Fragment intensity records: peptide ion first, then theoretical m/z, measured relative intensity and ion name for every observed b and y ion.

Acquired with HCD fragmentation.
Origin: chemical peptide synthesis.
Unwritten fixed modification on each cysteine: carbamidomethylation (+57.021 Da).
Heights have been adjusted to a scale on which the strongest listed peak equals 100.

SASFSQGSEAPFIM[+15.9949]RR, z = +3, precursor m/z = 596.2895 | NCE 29
159.076 22 b2
175.119 2 y1
246.108 12 b3
393.177 1 b4
418.234 2 y6^2
453.753 8 y7^2
480.209 1 b5
518.274 2 y8^2
561.790 6 y9^2
590.301 50 y10^2
654.330 24 y11^2
697.846 100 y12^2
771.380 34 y13^2
806.875 1 b15^2
814.896 68 y14^2
850.415 2 y15^2

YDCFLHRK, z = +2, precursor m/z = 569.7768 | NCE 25
147.113 4 y1
279.098 7 b2
303.214 14 y2
430.732 100 y6^2
439.128 13 b3
440.273 26 y3
488.245 22 y7^2
496.724 15 b7^2
553.357 19 y4
586.197 4 b4
699.281 3 b5
700.425 16 y5
836.340 7 b6
860.456 12 y6
975.483 5 y7
992.441 7 b7

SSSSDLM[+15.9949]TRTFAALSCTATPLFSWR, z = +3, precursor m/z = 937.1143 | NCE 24
175.119 17 y1
403.221 8 y6^2
448.230 21 y3
650.796 14 b12^2
686.314 27 b13^2
742.856 21 b14^2
786.372 25 b15^2
805.436 100 y6
906.483 56 y7
914.956 17 y16^2
977.520 45 y8
1043.531 17 y18^2
1078.568 35 y9
1238.599 23 y10
1325.631 42 y11
1371.621 21 b13
1484.705 21 b14

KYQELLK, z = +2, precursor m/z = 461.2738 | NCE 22
147.113 79 y1
260.197 19 y2
275.137 8 b4^2
292.166 10 b2
331.679 2 b5^2
373.281 17 y3
388.221 1 b6^2
397.226 3 y6^2
420.224 4 b3
502.324 9 y4
549.267 9 b4
630.382 31 y5
662.351 13 b5
775.435 35 b6
793.445 100 y6

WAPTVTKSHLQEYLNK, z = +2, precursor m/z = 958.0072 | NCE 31
147.113 3 y1
258.124 12 b2
261.156 21 y2
374.240 10 y3
537.303 11 y4
561.309 6 b10^2
666.346 9 y5
680.865 3 y11^2
771.391 3 b13^2
794.404 9 y6
829.449 100 y14^2
864.968 11 y15^2
907.488 8 y7
1044.547 8 y8
1121.610 4 b10
1131.579 18 y9
1259.674 11 y10
1360.722 14 y11

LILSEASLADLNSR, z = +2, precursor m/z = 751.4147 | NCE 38
175.119 100 y1
227.175 43 b2
489.278 39 y4
556.334 9 b5
604.305 12 y5
675.342 20 y6
788.426 19 y7
875.458 33 y8
946.495 24 y9
1075.538 15 y10
1162.570 20 y11
1275.654 24 y12

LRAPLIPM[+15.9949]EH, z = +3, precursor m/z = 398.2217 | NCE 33
156.077 37 y1
219.645 2 b4^2
265.107 13 y4^2
270.192 6 b2
276.187 1 b5^2
285.119 13 y2
341.230 17 b3
432.155 10 y3
438.282 4 b4
529.208 41 y4
551.366 100 b5
642.292 1 y5
664.450 6 b6

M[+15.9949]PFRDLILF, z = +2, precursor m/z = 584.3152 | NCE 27
166.086 24 y1
245.095 1 b2
279.170 41 y2
332.150 2 b5^2
388.692 22 b6^2
392.164 1 b3
392.254 1 y3
445.234 32 b7^2
501.776 18 b8^2
510.797 1 y8^2
548.265 1 b4
663.292 2 b5
776.376 31 b6
889.460 100 b7
923.535 3 y7
1002.544 27 b8
1020.588 3 y8

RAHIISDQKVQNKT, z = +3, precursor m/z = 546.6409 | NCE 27
120.066 13 y1
183.106 4 b3^2
228.146 2 b2
239.648 36 b4^2
248.160 16 y2
296.190 45 b5^2
339.706 23 b6^2
359.216 10 y6^2
362.203 14 y3
365.204 63 b3
397.219 45 b7^2
423.246 55 y7^2
461.249 21 b8^2
478.288 100 b4
480.759 7 y8^2
490.262 16 y4
524.275 24 y9^2
525.296 32 b9^2
574.830 34 b10^2
580.817 16 y10^2
589.330 37 y5
591.373 39 b5
637.359 4 y11^2
638.860 39 b11^2
678.405 8 b6
695.881 39 b12^2
717.425 14 y6
741.407 2 y13^2
759.929 22 b13^2
793.432 79 b7
845.484 6 y7
921.490 19 b8
960.511 7 y8
1047.543 30 y9
1049.585 4 b9
1160.627 4 y10

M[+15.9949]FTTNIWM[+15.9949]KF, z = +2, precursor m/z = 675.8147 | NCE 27
166.086 39 y1
294.181 67 y2
295.111 87 b2
396.159 21 b3
441.217 44 y3
602.297 9 y9^2
611.249 12 b5
627.296 79 y4
724.333 39 b6
740.380 17 y5
854.423 30 y6
910.413 10 b7
955.471 58 y7
1056.518 100 y8
1185.543 10 b9
1203.587 17 y9

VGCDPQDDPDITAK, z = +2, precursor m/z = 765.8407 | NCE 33
147.113 27 y1
157.097 15 b2
218.150 17 y2
317.128 26 b3
319.198 33 y3
432.155 37 b4
432.282 9 y4
550.267 75 y10^2
644.361 93 y6
657.266 8 b6
759.388 19 y7
874.415 34 y8
1002.474 15 y9
1099.527 100 y10
1214.554 17 y11

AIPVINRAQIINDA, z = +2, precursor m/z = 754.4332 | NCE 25
185.128 7 b2
205.082 3 y2
282.181 3 b3
319.125 22 y3
381.250 3 b4
432.209 13 y4
482.290 2 b9^2
494.334 1 b5
538.832 5 b10^2
545.293 7 y5
564.312 1 y10^2
595.374 1 b11^2
608.377 1 b6
652.396 1 b12^2
662.373 100 y12^2
673.352 2 y6
709.909 1 b13^2
718.915 1 y13^2
744.389 1 y7
764.478 3 b7
835.515 3 b8
900.490 2 y8
963.573 9 b9
1014.533 8 y9
1076.657 14 b10
1127.617 9 y10
1189.742 14 b11
1226.685 2 y11
1323.738 14 y12